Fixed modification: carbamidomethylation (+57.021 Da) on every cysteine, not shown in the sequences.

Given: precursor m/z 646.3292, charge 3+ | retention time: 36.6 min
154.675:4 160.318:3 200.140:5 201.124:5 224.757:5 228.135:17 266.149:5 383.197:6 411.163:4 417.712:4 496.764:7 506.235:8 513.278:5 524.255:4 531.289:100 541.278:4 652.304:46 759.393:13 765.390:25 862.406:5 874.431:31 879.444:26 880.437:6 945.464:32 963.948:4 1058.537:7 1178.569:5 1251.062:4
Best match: DHASIQINIADIDPTTGR (99%)
Modifications: none
Share of listed intensity explained: 91%
Bonds covered: 9 of 17
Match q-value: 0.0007
Protein match: Small ribosomal subunit protein eS21 (ANN_18981, A0ABQ8SSE0)
Residues: 98-115
Precursor neutral mass: 1935.966 Da
Ions assigned:
y5	531.289
b6	652.304
y9	945.464
y8	874.431
b8	879.444
b7	765.390
IN internal	228.135
y7	759.393
b5-H2O	506.235
b9 2+	496.764
y10	1058.537
b7 2+	383.197
SI internal	201.124
y5-H2O	513.278
IN-CO internal	200.140
b8-NH3	862.406
b11	1178.569
y5 2+	266.149
b5	524.255
b4	411.163

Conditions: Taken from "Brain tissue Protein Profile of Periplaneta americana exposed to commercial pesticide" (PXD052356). Organism(s): Periplaneta americana. The sample: material: brain tissue; treatment: commercial pesticide (Laxman Rekha). Digestion enzyme: trypsin. The fragmentation method was HCD, and the measurements were made on Q Exactive.